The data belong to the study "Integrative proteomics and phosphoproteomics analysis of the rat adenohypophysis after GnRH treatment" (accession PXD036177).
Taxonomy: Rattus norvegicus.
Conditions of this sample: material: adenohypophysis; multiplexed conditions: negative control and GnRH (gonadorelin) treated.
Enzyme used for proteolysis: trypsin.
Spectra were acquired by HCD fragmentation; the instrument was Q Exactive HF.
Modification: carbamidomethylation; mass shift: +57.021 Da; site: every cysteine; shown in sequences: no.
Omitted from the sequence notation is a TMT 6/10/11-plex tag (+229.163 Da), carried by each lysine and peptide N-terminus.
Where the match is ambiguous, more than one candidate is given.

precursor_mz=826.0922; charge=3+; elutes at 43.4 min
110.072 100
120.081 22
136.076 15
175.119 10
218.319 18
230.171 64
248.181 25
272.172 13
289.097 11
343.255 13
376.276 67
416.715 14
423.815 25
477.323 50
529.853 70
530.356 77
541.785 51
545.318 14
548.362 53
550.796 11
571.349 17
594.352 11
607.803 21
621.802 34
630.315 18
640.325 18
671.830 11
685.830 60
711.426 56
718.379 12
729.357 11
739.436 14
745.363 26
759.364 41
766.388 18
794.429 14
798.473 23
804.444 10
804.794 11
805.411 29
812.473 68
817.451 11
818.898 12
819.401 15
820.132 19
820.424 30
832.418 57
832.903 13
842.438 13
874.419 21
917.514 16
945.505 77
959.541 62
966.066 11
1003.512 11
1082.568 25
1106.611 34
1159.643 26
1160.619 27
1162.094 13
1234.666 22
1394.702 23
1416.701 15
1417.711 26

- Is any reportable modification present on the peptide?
  No modifications to list.

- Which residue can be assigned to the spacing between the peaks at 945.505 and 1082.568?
  The spacing of 137.063 matches histidine (H), whose residue mass is 137.059.

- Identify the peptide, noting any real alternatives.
  LCTNNIHCQFFTYATK, probability 0.99

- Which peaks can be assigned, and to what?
  376.28 → y1+
477.32 → y2+
548.36 → y3+
711.43 → y4+
812.47 → y5+
959.54 → y6+
1106.61 → y7+
1234.67 → y8+
1394.70 → y9+
766.39 → y10++
343.26 → b1+
718.38 → b4+
832.42 → b5+
945.51 → b6+
1082.57 → b7+
541.79 → b7++
621.80 → b8++
685.83 → b9++
759.36 → b10++
832.90 → b11++
530.36 → y3-H2O+
874.42 → b12-H2O++
917.51 → a6+
289.10 → internal CQ
110.07 → imm(H)
120.08 → imm(F)
136.08 → imm(Y)
230.17 → whole tag

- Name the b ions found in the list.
  b1, b4, b5, b6, b7, b8, b9, b10 and b11.

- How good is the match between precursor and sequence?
  Compared with the calculated m/z (826.0888), the error amounts to +4.2 ppm.

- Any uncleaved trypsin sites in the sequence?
  The peptide contains none.